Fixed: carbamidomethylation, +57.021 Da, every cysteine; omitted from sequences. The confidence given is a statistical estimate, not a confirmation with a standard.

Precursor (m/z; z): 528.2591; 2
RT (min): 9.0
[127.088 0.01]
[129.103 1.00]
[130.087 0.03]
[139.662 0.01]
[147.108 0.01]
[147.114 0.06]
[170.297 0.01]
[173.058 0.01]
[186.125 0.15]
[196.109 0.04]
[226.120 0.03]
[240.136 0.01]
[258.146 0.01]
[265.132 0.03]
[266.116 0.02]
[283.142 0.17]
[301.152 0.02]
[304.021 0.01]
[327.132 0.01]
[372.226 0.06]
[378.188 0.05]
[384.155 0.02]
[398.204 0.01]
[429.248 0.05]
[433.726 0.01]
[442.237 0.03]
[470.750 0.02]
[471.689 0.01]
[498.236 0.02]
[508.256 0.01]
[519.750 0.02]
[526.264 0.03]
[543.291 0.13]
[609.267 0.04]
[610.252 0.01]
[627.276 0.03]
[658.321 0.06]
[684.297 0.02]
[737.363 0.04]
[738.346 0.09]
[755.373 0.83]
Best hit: DGKPDNGPQK
P(correct): 99%
Alternative assignments: none close
Theoretical neutral mass: 1054.5043 Da
Matched intensity: 94%
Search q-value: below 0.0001
Protein match: Zinc finger protein 608-like isoform X1 (LOC113505134, A0A7E5WT87)
Organism: Trichoplusia ni
Neutral mass: 1054.504 Da
Assigned peaks: {"y1": 147.114, "y3": 372.226, "y4": 429.248, "y5": 543.291, "y6": 658.321, "y7": 755.373, "y7^2+": 378.188, "y8^2+": 442.237, "y9^2+": 470.750, "b2": 173.058, "b3": 301.152, "b4": 398.204, "b6": 627.276, "b7": 684.297, "y1-18": 129.103, "y1-17": 130.087, "y2-17": 258.146, "y5-17": 526.264, "y7-18": 737.363, "y7-17": 738.346, "y8-17^2+": 433.726, "b3-18": 283.142, "b6-18": 609.267, "b6-17": 610.252, "precursor-17^2+": 519.750, "int. GK": 186.125, "int. PQ": 226.120, "int. PDN": 327.132, "int. PDNG": 384.155}

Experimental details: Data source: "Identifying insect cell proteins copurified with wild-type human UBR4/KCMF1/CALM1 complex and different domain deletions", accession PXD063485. Organism: Trichoplusia ni. Experimental condition: strain: High Five cells; material: purified recombinant human UBR4/KCMF1/CALM1 complex with copurified insect proteins; extract: HisTrap affinity and size-exclusion purification. Proteolysis was carried out with trypsin. Instrument: Orbitrap Exploris 480 (fragmentation by HCD).